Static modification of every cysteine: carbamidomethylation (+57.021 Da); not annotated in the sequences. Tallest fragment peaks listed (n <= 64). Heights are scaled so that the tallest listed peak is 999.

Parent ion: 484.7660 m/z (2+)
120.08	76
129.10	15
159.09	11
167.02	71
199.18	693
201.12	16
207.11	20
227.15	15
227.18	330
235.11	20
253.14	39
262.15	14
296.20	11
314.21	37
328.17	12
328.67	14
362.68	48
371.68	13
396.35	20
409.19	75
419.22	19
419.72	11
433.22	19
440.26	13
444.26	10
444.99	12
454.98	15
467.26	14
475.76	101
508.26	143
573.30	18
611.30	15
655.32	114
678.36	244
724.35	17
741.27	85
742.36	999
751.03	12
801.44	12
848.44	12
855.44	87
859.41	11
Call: LLSFVM(+15.99)SR (confidence 0.99)
Modified residues: oxidation on M6
Molecular formula: C43H73N11O12S
Theoretical neutral mass: 967.5161 Da
Source protein: Protein FAM234B (FAM234B, A2RU67)
Residues: 165-172
Organism: Homo sapiens
Observed mass: 967.517 Da
Fragment ions: 120.08 = immonium F, 199.18 = a2, 201.12 = internal-LS, 207.11 = internal-SF-CO, 227.18 = b2, 235.11 = internal-SF, 262.15 = y2, 296.20 = b3-H2O, 314.21 = b3, 328.17 = y5++, 362.68 = y6-H2O++, 371.68 = y6++, 409.19 = y3, 419.22 = y7-H2O++, 475.76 = parent-H2O++, 508.26 = y4, 655.32 = y5, 678.36 = y6-CH4SO, 724.35 = y6-H2O, 742.36 = y6, 855.44 = y7

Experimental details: Taxon: Homo sapiens. Ion dissociation was performed by HCD.